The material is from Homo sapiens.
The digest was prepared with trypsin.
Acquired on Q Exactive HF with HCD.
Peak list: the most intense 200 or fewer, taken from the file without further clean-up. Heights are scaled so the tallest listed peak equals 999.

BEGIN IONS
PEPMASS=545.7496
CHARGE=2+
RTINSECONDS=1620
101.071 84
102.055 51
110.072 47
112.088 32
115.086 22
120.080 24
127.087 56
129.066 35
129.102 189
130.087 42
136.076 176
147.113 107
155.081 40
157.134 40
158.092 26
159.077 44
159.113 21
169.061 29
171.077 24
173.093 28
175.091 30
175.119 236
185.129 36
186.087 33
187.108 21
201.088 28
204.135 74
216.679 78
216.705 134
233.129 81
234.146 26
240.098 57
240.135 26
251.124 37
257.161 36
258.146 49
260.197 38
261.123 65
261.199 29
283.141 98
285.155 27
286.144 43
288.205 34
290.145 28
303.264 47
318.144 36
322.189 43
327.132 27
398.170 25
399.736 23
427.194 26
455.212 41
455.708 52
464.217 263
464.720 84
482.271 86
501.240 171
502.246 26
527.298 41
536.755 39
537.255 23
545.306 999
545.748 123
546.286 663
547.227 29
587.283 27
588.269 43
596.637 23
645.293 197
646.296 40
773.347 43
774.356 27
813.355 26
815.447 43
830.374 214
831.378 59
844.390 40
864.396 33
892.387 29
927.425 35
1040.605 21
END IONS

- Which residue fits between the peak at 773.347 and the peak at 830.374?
  The interval measures 57.027 and matches glycine (G), residue mass 57.021.

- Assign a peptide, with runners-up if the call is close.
  YPGQGSPGGN(+0.98)R
ID confidence: 99%

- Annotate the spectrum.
  464.22 (y10²⁺); 175.12 (y1); 830.37 (y9); 645.29 (y7); 136.08 (immonium Y); 501.24 (y5); 545.75 (p²⁺); 283.14 (internal-PGQ); 464.72 (y10²⁺ M+1); 101.07 (immonium Q); 233.13 (a2); 261.12 (b2); 831.38 (y9 M+1); 127.09 (internal-PG-CO); 455.71 (y10-NH3²⁺); 773.35 (y8); 588.27 (y6); 455.21 (y10-H2O²⁺); 155.08 (internal-PG); 646.30 (y7 M+1); 251.12 (y5²⁺); 318.14 (b3); 927.43 (y10); 186.09 (internal-GQ); 112.09 (immonium R-NH3); 290.15 (y2); 774.36 (y8 M+1); 427.19 (internal-PGQGS); 502.25 (y5 M+1); 813.36 (y9-NH3); 158.09 (y1-NH3)